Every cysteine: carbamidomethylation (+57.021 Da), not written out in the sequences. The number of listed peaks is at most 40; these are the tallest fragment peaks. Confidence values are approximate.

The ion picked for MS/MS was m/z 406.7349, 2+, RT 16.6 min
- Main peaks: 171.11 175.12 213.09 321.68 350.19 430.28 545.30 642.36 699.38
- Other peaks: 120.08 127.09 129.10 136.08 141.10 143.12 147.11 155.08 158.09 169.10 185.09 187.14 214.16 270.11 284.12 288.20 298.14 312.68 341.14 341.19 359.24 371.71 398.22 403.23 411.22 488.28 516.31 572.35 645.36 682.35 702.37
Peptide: LGPDAALR
Chance of being right: 99%
Modifications: none
Theoretical neutral mass: 811.4552 Da
Precursor mass error: +0.1 ppm
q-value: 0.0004
Precursor neutral mass: 811.455 Da
Order not shown by the fragments: none
Marked peaks: 127.09: int. GP-28 | 143.12: a2 | 155.08: int. GP | 158.09: y1-17 | 171.11: b2 | 175.12: y1 | 185.09: int. PD-28 | 213.09: int. PD | 270.11: int. GPD | 284.12: int. PDA | 288.20: y2 | 312.68: y6-18(2+) | 321.68: y6(2+) | 341.14: int. GPDA | 341.19: y7-18(2+) | 350.19: y7(2+) | 359.24: y3 | 398.22: p-17(2+) | 430.28: y4 | 545.30: y5 | 642.36: y6 | 682.35: y7-17 | 699.38: y7

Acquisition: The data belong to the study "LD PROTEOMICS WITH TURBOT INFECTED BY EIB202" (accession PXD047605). The specimen is from Scophthalmus maximus. Experimental condition: material: liver lipid droplets; time: 48 hours post-injection; treatment: PBS injection (control). Cleaved with trypsin. Setup: Q Exactive HF, HCD.